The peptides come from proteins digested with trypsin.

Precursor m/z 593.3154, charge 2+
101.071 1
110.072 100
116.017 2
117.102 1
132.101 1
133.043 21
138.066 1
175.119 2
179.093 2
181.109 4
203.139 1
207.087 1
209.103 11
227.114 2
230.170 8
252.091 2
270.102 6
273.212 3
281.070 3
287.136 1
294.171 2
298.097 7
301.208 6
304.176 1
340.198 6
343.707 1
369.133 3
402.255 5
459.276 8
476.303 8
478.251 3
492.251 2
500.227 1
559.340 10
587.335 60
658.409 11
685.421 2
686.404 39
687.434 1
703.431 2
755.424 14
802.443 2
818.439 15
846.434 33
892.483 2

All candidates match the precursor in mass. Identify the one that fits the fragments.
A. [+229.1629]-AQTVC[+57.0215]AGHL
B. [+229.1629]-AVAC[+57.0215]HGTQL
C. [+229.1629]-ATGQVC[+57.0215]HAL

C, sequence [+229.1629]-ATGQVC[+57.0215]HAL. b and y ion matches: 2 for A, 2 for B and 11 for C.

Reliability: almost certain, 99%
Peak identities: 132.101 = y1 +L; 203.139 = y2 +A; 340.198 = y3 +H; 500.227 = y4 +C[+57.0215]; 301.208 = b1 +[+229.1629]-A; 402.255 = b2 +T; 459.276 = b3 +G; 587.335 = b4 +Q; 686.404 = b5 +V; 846.434 = b6 +C[+57.0215]; 492.251 = b7++ +H; 273.212 = a1; 559.340 = a4; 658.409 = a5; 818.439 = a6; 181.109 = int. HA-CO; 209.103 = int. HA; 270.102 = int. C[+57.0215]H-CO; 287.136 = int. TGQ; 298.097 = int. C[+57.0215]H; 369.133 = int. C[+57.0215]HA; 101.071 = Q immonium; 110.072 = H immonium; 133.043 = C(cam) immonium; 230.170 = cleaved tag